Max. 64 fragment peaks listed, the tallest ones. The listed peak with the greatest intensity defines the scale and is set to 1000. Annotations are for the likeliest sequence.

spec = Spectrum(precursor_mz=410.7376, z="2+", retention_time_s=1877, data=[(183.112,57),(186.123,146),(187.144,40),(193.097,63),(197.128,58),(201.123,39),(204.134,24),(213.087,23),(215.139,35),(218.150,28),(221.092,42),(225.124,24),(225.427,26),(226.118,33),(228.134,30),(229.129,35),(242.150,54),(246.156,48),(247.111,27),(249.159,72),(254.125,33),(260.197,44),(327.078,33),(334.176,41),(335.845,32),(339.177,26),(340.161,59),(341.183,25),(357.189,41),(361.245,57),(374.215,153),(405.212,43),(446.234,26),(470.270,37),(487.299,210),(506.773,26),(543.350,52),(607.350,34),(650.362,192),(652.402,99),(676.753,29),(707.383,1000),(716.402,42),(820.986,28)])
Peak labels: 707.383 (y6), 487.299 (y4), 650.362 (y5), 374.215 (y3), 193.097 (internal-GY-CO), 242.150 (internal-LQ), 246.156 (y2), 405.212 (internal-YLQ), 221.092 (internal-GY), 357.189 (y3-NH3), 334.176 (b3), 470.270 (y4-NH3), 229.129 (y2-NH3)
Peptide matches:
1. IGYLQAR (secure)
Formula: C37H61N11O10
Calculated monoisotopic mass: 819.4603 Da
Error: +0.4 ppm
Backbone bonds with an ion: 5 of 6
Protein: ABC-type export system, outer membrane channel protein (CT0554, Q8KEX8)
Protein positions: 464-470
Species: Chlorobaculum tepidum
Precursor neutral mass: 819.461 Da
Order taken from the database: A6-R7

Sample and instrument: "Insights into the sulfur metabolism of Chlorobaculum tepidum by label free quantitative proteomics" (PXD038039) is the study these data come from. Origin (species): Chlorobaculum tepidum TLS. Proteins were proteolysed with trypsin. Tandem mass spectra were obtained by HCD.